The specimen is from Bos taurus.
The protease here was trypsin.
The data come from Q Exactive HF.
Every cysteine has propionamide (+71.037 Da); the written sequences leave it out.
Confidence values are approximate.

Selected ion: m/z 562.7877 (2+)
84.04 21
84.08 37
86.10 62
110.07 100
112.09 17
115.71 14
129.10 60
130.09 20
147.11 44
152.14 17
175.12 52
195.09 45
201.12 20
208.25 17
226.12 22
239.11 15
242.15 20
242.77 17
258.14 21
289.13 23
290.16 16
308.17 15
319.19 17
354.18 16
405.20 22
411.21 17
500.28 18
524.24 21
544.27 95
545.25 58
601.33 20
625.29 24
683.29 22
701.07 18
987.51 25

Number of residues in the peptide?
It has 10 residues.

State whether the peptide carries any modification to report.
None to report.

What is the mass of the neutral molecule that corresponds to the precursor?
By the relation M = (m/z − 1.00728) × 2, M is 1123.561 Da.

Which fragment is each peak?
  84.04 Imm-Q-NH3
  84.08 Imm-K-NH3
  86.10 Imm-L/I
  110.07 Imm-H
  129.10 y1-H2O
  130.09 y1-NH3
  147.11 y1
  195.09 b2
  226.12 PQ internal
  258.14 y2-NH3
  290.16 b3-H2O
  308.17 b3
  500.28 y4
  524.24 b5
  601.33 y5
  625.29 b6
  987.51 y9

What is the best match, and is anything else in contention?
1. HGLTDTPQQK (confident)

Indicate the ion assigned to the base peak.
The ion Imm-H gives the peak at m/z 110.07; it corresponds to the immonium ion of histidine.